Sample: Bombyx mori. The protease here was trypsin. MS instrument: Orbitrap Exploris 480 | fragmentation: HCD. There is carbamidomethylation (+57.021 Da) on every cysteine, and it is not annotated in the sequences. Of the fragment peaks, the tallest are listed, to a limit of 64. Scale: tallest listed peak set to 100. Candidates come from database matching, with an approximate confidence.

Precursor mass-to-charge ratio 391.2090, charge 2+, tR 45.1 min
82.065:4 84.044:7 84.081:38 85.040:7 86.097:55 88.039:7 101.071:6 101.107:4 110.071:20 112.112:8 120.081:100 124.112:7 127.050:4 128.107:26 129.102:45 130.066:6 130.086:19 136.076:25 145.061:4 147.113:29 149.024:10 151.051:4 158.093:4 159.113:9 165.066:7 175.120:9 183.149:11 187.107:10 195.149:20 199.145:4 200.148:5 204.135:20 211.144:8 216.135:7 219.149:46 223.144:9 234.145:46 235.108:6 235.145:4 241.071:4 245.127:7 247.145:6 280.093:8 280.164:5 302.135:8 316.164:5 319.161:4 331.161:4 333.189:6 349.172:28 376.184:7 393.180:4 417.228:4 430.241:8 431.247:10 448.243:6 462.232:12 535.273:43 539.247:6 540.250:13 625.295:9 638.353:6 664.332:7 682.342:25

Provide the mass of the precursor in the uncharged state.
Take the m/z, subtract 1.00728, multiply what remains by 2, and you get 780.403 Da.

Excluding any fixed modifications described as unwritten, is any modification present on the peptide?
No, nothing to report.

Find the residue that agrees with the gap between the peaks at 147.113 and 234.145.
With a residue mass of 87.032, serine (S) matches the gap of 87.032.

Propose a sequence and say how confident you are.
VFSVDSK, high

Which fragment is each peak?
84.081 imm(K-NH3), 88.039 imm(D), 101.107 imm(K), 120.081 imm(F), 129.102 y1-H2O, 130.086 y1-NH3, 147.113 y1, 159.113 int SV-CO, 187.107 int SV, 216.135 y2-H2O, 219.149 a2, 234.145 y2, 235.108 int FS, 247.145 b2, 302.135 int SVD, 316.164 b3-H2O, 331.161 y3-H2O, 349.172 y3, 448.243 y4, 535.273 y5, 664.332 y6-H2O, 682.342 y6